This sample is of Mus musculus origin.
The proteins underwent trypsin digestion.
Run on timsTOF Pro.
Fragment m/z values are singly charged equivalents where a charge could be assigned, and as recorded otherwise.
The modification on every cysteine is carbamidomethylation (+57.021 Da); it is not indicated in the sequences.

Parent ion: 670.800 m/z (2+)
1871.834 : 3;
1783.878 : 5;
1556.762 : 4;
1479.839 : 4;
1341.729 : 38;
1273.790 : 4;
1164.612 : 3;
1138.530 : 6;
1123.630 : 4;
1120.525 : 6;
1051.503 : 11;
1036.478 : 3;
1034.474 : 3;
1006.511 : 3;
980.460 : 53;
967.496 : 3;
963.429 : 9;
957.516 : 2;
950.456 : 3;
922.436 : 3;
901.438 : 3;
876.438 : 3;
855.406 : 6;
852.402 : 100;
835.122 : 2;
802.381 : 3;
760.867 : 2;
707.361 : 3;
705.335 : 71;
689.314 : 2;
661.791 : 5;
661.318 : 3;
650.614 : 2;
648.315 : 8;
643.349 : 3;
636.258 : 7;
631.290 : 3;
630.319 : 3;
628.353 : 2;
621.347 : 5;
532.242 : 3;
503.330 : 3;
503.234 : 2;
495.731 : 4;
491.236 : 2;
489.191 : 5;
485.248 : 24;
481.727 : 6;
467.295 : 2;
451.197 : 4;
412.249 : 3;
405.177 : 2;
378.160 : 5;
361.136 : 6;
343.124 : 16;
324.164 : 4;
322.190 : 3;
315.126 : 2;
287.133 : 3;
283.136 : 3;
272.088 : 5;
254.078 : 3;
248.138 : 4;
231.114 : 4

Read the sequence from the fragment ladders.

The precursor, m/z 670.800 with charge state 2+, has neutral mass 1339.585 Da.

y series, C-terminal residue first, counted from water plus a proton (19.018):
y2 322.190: +303.172 = a gap consistent with F + R
y3 485.248: +163.058 = Y
y4 648.315: +163.067 = Y
y5 705.335: +57.020 = G
y6 852.402: +147.067 = F
y7 980.460: +128.058 = Q
y8 1051.503: +71.043 = A
y9 1138.530: +87.027 = S
Step from the last y ion to MH+: 202.06 = a gap consistent with A + M, or D + S

Reading the b ions from the N-terminus, with a proton (1.007) as the start:
b? 361.136: +360.129 = a gap, left open
b? 489.191: +128.055 = Q
b? 636.258: +147.067 = F

That gives <202.06>SAQFGYY<303.172>; these steps do not settle the rest.

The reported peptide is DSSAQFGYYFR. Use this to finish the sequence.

202.06 Da is DS, whose residues add up to 202.059.
303.172 Da is FR, whose residues add up to 303.170.
Whole peptide: calculated 1339.583 Da, measured 1339.585.

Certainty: secure
Fragment annotation: 272.088 is b3-H2O, 287.133 is internal SAQ, 322.190 is y2, 343.124 is b4-H2O, 361.136 is b4, 485.248 is y3, 489.191 is b5, 631.290 is y4-NH3, 636.258 is b6, 648.315 is y4, 661.791 is p-H2O^2+, 705.335 is y5, 852.402 is y6, 963.429 is y7-NH3, 980.460 is y7, 1034.474 is y8-NH3, 1051.503 is y8, 1120.525 is y9-H2O, 1138.530 is y9